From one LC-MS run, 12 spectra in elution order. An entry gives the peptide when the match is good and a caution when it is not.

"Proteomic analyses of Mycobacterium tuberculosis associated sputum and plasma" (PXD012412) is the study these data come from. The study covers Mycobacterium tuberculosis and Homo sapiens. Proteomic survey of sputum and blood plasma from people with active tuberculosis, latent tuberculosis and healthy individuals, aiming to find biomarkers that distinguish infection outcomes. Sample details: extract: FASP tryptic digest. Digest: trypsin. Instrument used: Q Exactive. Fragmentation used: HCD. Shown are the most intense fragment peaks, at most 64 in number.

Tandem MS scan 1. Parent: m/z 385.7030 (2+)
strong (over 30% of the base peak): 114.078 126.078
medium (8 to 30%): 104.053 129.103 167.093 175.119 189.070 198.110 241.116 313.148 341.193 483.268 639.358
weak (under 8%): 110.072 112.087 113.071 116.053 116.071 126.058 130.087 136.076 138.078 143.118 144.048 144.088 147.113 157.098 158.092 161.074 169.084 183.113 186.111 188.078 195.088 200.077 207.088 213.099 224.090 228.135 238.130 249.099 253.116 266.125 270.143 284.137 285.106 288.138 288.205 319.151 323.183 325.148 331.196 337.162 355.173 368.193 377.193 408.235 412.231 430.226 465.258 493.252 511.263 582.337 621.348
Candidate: MGVAAH[Carbamidomethyl]K, 75%; else another sequence or form, 25%
Fragment ions:
- y1, 147.11
- y2, 341.19
- y3, 412.23
- y4, 483.27
- y5, 582.34
- y6, 639.36
- b2, 189.07
- b3, 288.14
- y1-H2O, 129.10
- y1-NH3, 130.09
- y2-H2O, 323.18
- y4-H2O, 465.26
- a2, 161.07
- prec-NH3^2+, 377.19
- GVA internal, 228.14
- AAH[Carbamidomethyl] internal, 337.16
- Imm-M, 104.05
- Imm-H, 110.07

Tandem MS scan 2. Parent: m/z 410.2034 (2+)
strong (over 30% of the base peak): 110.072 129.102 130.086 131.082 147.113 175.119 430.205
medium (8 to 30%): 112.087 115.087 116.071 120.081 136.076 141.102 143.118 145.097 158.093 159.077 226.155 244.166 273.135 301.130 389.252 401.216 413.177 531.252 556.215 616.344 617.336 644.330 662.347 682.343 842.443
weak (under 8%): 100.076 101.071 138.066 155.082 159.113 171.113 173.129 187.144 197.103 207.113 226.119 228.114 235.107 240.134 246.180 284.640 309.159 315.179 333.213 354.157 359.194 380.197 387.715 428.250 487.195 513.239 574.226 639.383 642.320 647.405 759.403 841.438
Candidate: HYADSVK, 98%
Fragment ions:
- y1, 147.11
- y2, 246.18
- y3, 333.21
- y6, 682.34
- b2, 301.13
- b4, 487.20
- b5, 574.23
- y1-H2O, 129.10
- y1-NH3, 130.09
- b3-H2O, 354.16
- b5-H2O, 556.22
- a2, 273.14
- Imm-H, 110.07
- Imm-Y, 136.08

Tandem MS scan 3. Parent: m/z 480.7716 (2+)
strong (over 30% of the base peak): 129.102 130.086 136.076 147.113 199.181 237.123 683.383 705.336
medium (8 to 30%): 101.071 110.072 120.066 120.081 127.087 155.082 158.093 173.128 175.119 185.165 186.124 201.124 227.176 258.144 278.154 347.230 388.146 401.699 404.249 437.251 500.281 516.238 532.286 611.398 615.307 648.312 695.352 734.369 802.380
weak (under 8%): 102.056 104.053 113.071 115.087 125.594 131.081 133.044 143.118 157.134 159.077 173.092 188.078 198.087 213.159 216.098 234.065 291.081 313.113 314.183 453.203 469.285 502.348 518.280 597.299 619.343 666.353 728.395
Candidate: LLDSQGKVT, 75%; else another sequence or form, 25%
Fragment ions:
- y1, 120.07
- y3, 347.23
- y4, 404.25
- y6, 619.34
- y7, 734.37
- b2, 227.18
- y1-H2O, 102.06
- y2-H2O, 201.12
- y5-NH3^2+, 258.14
- a2, 199.18
- Imm-Q, 101.07

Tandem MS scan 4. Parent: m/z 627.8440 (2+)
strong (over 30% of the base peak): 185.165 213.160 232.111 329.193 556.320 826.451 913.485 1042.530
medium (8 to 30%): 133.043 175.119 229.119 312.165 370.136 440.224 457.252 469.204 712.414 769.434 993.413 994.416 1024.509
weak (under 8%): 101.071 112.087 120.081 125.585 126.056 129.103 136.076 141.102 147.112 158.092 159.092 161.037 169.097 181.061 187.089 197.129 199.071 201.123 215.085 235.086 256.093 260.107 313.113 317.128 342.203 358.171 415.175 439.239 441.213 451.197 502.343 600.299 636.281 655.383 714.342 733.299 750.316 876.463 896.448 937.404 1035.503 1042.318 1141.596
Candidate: LVESGGGVVQPGR, 99%
Fragment ions:
- y1, 175.12
- y3, 329.19
- y4, 457.25
- y5, 556.32
- y6, 655.38
- y7, 712.41
- y8, 769.43
- y9, 826.45
- y10, 913.49
- y11, 1042.53
- y12, 1141.60
- b2, 213.16
- b3, 342.20
- b7, 600.30
- y1-NH3, 158.09
- y3-NH3, 312.17
- y4-H2O, 439.24
- y4-NH3, 440.22
- y11-H2O, 1024.51
- a2, 185.17
- VE-CO internal, 201.12
- VE internal, 229.12
- Imm-Q, 101.07
- Imm-R-NH3, 112.09

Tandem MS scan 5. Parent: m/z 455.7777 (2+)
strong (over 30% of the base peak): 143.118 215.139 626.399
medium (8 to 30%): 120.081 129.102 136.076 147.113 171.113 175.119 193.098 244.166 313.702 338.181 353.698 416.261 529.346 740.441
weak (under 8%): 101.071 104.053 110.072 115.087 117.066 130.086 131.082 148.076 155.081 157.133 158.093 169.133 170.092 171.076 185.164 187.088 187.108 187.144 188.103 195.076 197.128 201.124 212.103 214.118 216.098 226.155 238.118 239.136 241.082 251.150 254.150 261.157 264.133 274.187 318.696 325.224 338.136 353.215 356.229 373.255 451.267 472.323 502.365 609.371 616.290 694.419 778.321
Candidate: AVNPGVVVR, 99%
Fragment ions:
- y1, 175.12
- y2, 274.19
- y3, 373.26
- y4, 472.32
- y5, 529.35
- y6, 626.40
- y6^2+, 313.70
- y7, 740.44
- b2, 171.11
- y1-NH3, 158.09
- y3-NH3, 356.23
- y6-NH3, 609.37
- a2, 143.12
- PGV internal, 254.15

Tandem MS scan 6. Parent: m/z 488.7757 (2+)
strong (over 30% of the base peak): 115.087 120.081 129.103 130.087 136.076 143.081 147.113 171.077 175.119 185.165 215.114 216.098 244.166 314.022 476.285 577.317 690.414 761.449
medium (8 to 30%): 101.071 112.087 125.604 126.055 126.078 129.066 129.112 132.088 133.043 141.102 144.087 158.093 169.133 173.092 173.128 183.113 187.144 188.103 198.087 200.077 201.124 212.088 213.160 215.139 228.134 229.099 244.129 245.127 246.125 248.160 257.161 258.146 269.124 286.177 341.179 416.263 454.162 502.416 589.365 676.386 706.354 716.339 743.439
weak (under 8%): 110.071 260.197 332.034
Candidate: NTATLTISR, 99%
Fragment ions:
- y1, 175.12
- y4, 476.29
- y5, 589.37
- y6, 690.41
- y7, 761.45
- b2, 216.10
- y1-NH3, 158.09
- y2-NH3, 245.13
- y7-H2O, 743.44
- b2-H2O, 198.09
- b3-H2O, 269.12
- a2, 188.10
- ATL internal, 286.18
- Imm-R-NH3, 112.09
- Imm-R, 129.11

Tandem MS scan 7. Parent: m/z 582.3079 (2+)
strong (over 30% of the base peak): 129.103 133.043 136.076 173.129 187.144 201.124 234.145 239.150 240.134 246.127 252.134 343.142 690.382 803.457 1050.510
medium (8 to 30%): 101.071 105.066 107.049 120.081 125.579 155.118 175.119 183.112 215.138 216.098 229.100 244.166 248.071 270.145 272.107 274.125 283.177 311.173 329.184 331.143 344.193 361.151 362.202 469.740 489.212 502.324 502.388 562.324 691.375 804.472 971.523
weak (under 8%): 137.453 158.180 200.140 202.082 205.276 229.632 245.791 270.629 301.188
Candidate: LSC[Carbamidomethyl]LGASLQKS, 99%
Fragment ions:
- y2, 234.15
- y3, 362.20
- y5, 562.32
- y7, 690.38
- y8, 803.46
- y10, 1050.51
- b2, 201.12
- b3, 361.15
- y3-H2O, 344.19
- b2-H2O, 183.11
- b3-H2O, 343.14
- a2, 173.13
- GAS internal, 216.10
- SLQ-H2O internal, 311.17
- SLQ internal, 329.18
- C[Carbamidomethyl]LG internal, 331.14
- Imm-Q, 101.07
- Imm-C(cam), 133.04

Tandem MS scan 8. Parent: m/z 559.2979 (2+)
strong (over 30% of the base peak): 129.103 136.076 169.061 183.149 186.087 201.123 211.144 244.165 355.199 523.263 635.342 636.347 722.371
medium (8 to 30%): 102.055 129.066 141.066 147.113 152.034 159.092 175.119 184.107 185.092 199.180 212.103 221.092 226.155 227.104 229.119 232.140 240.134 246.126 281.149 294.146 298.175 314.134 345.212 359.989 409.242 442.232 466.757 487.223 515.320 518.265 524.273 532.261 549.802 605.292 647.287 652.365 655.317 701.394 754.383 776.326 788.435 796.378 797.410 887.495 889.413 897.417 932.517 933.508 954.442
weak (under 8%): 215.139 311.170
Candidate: GQPLSPEKYV, 99%
Fragment ions:
- y2, 281.15
- y3, 409.24
- y5, 635.34
- y6, 722.37
- y8, 932.52
- y8^2+, 466.76
- b2, 186.09
- b2-NH3, 169.06
- PLS internal, 298.18
- SPE internal, 314.13
- PEK internal, 355.20
- SPEK internal, 442.23
- PEKY internal, 518.27
- PLSPE internal, 524.27
- PLSPEK internal, 652.37
- Imm-E, 102.06
- Imm-Y, 136.08

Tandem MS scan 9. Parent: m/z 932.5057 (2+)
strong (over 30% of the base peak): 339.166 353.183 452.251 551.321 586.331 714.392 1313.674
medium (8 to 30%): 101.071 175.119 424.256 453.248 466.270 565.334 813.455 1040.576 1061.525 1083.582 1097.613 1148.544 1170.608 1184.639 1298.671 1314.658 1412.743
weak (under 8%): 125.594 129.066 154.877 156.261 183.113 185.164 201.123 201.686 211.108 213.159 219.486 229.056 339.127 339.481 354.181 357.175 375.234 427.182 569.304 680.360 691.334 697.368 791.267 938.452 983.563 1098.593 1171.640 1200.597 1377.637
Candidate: SPPAVVEE[Methyl]KWKPQAQR, 20%; else SPPAVVEEK[Methyl]WKPQAQR, 5%; else SPPAVVEEKWK[Methyl]PQAQR, 5%; else another sequence or form, 70%
Fragment ions for the leading candidate:
- y1, 175.12
- y9, 1184.64
- y10, 1313.67
- y11, 1412.74
- b4, 353.18
- b5, 452.25
- b6, 551.32
- b7, 680.36
- b10^2+, 569.30
- a5, 424.26
- E[Methyl]KWK internal, 586.33
- Imm-Q, 101.07

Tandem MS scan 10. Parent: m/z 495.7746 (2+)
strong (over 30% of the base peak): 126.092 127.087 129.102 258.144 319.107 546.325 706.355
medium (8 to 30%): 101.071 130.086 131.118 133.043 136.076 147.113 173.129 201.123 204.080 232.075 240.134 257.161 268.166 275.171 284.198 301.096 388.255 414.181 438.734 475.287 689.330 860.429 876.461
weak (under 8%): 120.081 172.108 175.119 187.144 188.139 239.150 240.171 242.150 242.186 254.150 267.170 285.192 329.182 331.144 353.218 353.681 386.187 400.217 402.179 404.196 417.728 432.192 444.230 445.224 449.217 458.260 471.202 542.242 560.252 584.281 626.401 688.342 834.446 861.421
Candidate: [Carbamyl]-LKC[Carbamidomethyl]ASLQK, 85%; else another sequence or form, 15%
Fragment ions:
- y1, 147.11
- y2, 275.17
- y3, 388.26
- y4, 475.29
- y5, 546.33
- y6, 706.36
- y6^2+, 353.68
- y7, 834.45
- y7^2+, 417.73
- b2, 285.19
- b3, 445.22
- y1-NH3, 130.09
- y2-H2O, 257.16
- y2-NH3, 258.14
- y4-NH3, 458.26
- y6-H2O, 688.34
- y6-NH3, 689.33
- b2-NH3, 268.17
- a1, 129.10
- SL-CO internal, 173.13
- SL internal, 201.12
- C[Carbamidomethyl]A-CO internal, 204.08
- C[Carbamidomethyl]A internal, 232.08
- LQ internal, 242.15
- C[Carbamidomethyl]AS-H2O internal, 301.10
- C[Carbamidomethyl]AS internal, 319.11
- SLQ internal, 329.18
- ASLQ internal, 400.22
- C[Carbamidomethyl]ASL internal, 432.19
- Imm-Q, 101.07
- Imm-C(cam), 133.04

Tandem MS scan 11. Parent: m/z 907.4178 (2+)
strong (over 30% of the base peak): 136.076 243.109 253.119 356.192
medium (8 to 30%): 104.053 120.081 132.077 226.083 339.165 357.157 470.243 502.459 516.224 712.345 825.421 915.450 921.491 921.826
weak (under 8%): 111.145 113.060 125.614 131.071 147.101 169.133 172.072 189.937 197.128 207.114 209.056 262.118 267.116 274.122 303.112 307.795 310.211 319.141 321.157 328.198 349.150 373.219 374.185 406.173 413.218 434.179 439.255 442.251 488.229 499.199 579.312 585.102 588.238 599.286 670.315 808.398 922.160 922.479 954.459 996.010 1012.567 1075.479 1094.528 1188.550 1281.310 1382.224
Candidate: NQLC[Carbamidomethyl]PVIEASFNGMYA, 90%
Fragment ions:
- y2, 253.12
- b2, 243.11
- b3, 356.19
- b4, 516.22
- b6, 712.35
- b7, 825.42
- b2-NH3, 226.08
- b3-NH3, 339.17
- b4-NH3, 499.20
- b7-NH3, 808.40
- b10-H2O, 1094.53
- a3, 328.20
- a4, 488.23
- PV-CO internal, 169.13
- NG internal, 172.07
- PV internal, 197.13
- FN internal, 262.12
- LC[Carbamidomethyl] internal, 274.12
- NGM internal, 303.11
- PVI internal, 310.21
- FNG internal, 319.14
- SFN internal, 349.15
- C[Carbamidomethyl]PV internal, 357.16
- SFNG internal, 406.17
- PVIE internal, 439.26
- LC[Carbamidomethyl]PV internal, 470.24
- Imm-M, 104.05
- Imm-F, 120.08
- Imm-Y, 136.08

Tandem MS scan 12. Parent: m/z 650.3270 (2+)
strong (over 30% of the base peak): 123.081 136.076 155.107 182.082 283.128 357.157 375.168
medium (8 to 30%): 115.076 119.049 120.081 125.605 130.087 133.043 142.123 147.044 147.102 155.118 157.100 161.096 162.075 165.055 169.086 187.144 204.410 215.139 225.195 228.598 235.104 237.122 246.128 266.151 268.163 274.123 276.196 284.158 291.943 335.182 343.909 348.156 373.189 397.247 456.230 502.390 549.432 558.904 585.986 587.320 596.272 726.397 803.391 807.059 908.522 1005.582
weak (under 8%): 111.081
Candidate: LTC[Carbamidomethyl]LVTDLTTY, 99%
Fragment ions:
- y1, 182.08
- y2, 283.13
- b2, 215.14
- b3, 375.17
- b5, 587.32
- b7, 803.39
- b3-H2O, 357.16
- a2, 187.14
- C[Carbamidomethyl]LV internal, 373.19
- Imm-C(cam), 133.04
- Imm-Y, 136.08